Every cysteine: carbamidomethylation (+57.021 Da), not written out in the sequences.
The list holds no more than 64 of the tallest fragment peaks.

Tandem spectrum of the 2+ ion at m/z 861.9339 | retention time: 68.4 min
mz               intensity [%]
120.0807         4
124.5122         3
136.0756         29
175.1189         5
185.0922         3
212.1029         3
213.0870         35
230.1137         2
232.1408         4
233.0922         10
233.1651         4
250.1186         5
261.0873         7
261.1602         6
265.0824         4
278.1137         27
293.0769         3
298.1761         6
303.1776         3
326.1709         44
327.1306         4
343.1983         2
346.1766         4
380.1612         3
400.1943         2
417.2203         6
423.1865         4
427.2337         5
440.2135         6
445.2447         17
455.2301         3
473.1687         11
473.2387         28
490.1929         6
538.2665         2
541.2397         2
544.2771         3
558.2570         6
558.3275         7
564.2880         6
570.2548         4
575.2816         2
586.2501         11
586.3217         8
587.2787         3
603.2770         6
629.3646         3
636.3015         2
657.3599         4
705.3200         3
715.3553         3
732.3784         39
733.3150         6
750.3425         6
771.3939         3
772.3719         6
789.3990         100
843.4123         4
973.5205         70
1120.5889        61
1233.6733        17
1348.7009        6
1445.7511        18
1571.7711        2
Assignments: 175.1189 is y1 +R; 232.1408 is y2 +G; 303.1776 is y3 +A; 417.2203 is y4 +N; 564.2880 is y5 +F; 732.3784 is y7 +PA; 789.3990 is y8 +G; 973.5205 is y10 +IA; 1120.5889 is y11 +F; 1233.6733 is y12 +L; 1348.7009 is y13 +D; 1445.7511 is y14 +P; 278.1137 is b2 +YN; 490.1929 is b4 +PD; 603.2770 is b5 +L; 750.3425 is b6 +F; 400.1943 is y4-NH3; 715.3553 is y7-NH3; 772.3719 is y8-NH3; 843.4123 is y9-NH3; 771.3939 is y15-H2O++; 261.0873 is b2-NH3; 473.1687 is b4-NH3; 586.2501 is b5-NH3; 733.3150 is b6-NH3; 250.1186 is a2; 575.2816 is a5; 185.0922 is internal-PD-CO; 212.1029 is internal-NP; 213.0870 is internal-PD; 233.1651 is internal-LF-CO; 261.1602 is internal-LF; 326.1709 is internal-PDL; 327.1306 is internal-NPD; 440.2135 is internal-NPDL; 473.2387 is internal-PDLF; 586.3217 is internal-PDLFI; 657.3599 is internal-PDLFIA; 120.0807 is imm F; 136.0756 is imm Y
Leading candidate: YNPDLFIAGPAFNAGR
How sure: very strong
Matched intensity: 86%
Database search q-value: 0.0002
Stretches of unproven order: Y1-N2, I7-A8, P10-A11

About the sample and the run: The digestion used trypsin. The measurements used Orbitrap Exploris 480 as the mass spectrometer and HCD for fragmentation.